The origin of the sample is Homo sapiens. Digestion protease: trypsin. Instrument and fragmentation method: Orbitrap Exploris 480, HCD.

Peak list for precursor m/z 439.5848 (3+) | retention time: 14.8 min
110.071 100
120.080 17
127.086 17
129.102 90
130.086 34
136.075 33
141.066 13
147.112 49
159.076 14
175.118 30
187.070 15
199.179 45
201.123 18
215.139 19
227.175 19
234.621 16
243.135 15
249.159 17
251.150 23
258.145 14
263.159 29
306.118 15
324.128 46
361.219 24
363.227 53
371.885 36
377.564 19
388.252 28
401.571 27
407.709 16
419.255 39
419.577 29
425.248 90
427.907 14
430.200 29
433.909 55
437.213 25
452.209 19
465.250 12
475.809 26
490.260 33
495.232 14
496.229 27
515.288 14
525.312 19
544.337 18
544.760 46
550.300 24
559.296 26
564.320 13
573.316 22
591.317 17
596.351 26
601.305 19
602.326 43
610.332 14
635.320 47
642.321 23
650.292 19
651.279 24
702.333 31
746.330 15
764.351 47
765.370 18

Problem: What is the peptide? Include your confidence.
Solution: ADHLLK[+43.0058]AHLQK - good, 90%

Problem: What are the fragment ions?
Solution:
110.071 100 imm. H
120.080 17 ?
127.086 17 ?
129.102 90 y1-18
130.086 34 y1-17
136.075 33 ?
141.066 13 ?
147.112 49 y1
159.076 14 a2
175.118 30 ?
187.070 15 b2
199.179 45 ?
201.123 18 ?
215.139 19 ?
227.175 19 ?
234.621 16 ?
243.135 15 ?
249.159 17 ?
251.150 23 ?
258.145 14 y2-17
263.159 29 y4^2+
306.118 15 b3-18
324.128 46 b3
361.219 24 ?
363.227 53 ?
371.885 36 ?
377.564 19 y9^3+
388.252 28 y3
401.571 27 ?
407.709 16 ?
419.255 39 ?
419.577 29 ?
425.248 90 ?
427.907 14 ?
430.200 29 ?
433.909 55 precursor-17^3+
437.213 25 b4
452.209 19 ?
465.250 12 b8^2+
475.809 26 ?
490.260 33 ?
495.232 14 ?
496.229 27 ?
515.288 14 ?
525.312 19 y4
544.337 18 ?
544.760 46 ?
550.300 24 b5
559.296 26 ?
564.320 13 ?
573.316 22 ?
591.317 17 ?
596.351 26 y5
601.305 19 ?
602.326 43 ?
610.332 14 ?
635.320 47 ?
642.321 23 ?
650.292 19 ?
651.279 24 ?
702.333 31 ?
746.330 15 ?
764.351 47 ?
765.370 18 ?